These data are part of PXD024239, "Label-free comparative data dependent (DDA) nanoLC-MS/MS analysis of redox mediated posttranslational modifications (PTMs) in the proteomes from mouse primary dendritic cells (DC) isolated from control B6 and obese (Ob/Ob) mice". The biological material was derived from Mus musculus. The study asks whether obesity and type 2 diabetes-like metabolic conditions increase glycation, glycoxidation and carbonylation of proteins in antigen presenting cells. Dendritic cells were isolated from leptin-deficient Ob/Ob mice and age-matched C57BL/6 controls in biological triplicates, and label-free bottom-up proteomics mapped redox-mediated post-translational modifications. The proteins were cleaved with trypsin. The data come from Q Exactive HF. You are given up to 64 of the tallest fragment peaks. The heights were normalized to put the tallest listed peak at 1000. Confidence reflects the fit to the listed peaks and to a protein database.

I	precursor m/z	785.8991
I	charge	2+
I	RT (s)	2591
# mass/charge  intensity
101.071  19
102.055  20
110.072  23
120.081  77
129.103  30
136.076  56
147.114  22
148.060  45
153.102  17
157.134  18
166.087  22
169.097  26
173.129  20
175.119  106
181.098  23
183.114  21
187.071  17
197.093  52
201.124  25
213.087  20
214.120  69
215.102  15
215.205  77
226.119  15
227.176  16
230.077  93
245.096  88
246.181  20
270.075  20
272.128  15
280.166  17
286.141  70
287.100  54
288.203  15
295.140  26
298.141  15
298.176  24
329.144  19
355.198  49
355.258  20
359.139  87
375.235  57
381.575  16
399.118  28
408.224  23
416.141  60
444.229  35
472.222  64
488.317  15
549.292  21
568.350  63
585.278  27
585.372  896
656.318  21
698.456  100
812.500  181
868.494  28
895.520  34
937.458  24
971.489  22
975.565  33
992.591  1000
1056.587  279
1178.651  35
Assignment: VNDGEPM[Oxidation]NIPLSLR
ID confidence: 99%
Modifications: oxidation on M7
Mass error: +1.0 ppm
Share of listed intensity explained: 76%
Bonds covered: 10 of 13
Cleavage: one end was not made by the enzyme
Residues the ladder does not order: V1-N2, G4-E5, P6-M7
Peak assignments: imm E 102.055, LS-CO internal 173.129, y1 175.119, LS-H2O internal 183.114, GE internal 187.071, b2-NH3 197.093, LS internal 201.124, b2 214.120, ND internal 230.077, PM[Oxidation] internal 245.096, PLS-H2O internal 280.166, NDG internal 287.100, y2 288.203, PLS internal 298.176, b3 329.144, PM[Oxidation]N internal 359.139, y3 375.235, NDGE internal 416.141, PM[Oxidation]NI internal 472.222, y4 488.317, y5-NH3 568.350, y5 585.372, y6 698.456, y7 812.500, y9-CH4SO 992.591, y9 1056.587, y11-CH4SO 1178.651